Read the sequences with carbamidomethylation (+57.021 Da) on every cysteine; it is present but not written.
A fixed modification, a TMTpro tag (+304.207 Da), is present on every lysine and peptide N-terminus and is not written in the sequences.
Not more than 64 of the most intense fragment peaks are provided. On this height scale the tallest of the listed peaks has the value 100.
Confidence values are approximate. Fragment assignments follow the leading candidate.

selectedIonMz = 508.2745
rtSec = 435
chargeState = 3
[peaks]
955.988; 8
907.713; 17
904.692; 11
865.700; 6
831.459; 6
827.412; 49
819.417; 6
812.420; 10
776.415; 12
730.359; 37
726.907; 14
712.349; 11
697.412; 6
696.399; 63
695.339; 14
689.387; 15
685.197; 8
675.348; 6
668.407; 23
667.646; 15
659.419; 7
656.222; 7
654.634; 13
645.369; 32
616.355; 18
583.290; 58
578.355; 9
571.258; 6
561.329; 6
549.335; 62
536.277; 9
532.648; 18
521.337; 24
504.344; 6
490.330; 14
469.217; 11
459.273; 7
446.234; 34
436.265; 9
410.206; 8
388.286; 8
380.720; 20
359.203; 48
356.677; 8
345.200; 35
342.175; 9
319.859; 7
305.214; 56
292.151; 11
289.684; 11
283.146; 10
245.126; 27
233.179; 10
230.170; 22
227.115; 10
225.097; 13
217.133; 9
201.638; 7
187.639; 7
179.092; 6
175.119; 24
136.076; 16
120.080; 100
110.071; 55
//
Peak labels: {"175.119": "y1", "359.203": "y3", "446.234": "y4", "583.290": "y5", "292.151": "y5^2+", "730.359": "y6", "827.412": "y7", "549.335": "b2", "696.399": "b3", "245.126": "y2-NH3", "342.175": "y3-NH3", "283.146": "y5-H2O^2+", "712.349": "y6-H2O", "356.677": "y6-H2O^2+", "521.337": "a2", "668.407": "a3", "225.097": "internal-HS", "469.217": "internal-PFHS", "110.071": "imm H", "120.080": "imm F", "305.214": "cleaved tag"}
Peptide call: PFFPFHSPSR - 0.99
Molecular formula: C68[13C]7H104N16[15N]2O16; Error: -2.4 ppm; Intensity explained: 60%; Cleavages seen: 7 of 9; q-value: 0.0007; Taxon: Homo sapiens; Order not shown by the fragments: P1-F2, P8-S9

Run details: Taxon: Homo sapiens. Recorded for this sample: run type: fraction series; material: spinal cord tissue; extract: high-pH reversed-phase peptide fraction; fraction: 43. Proteolysis was carried out with trypsin. Precursors were fragmented using HCD; instrument: Orbitrap Astral.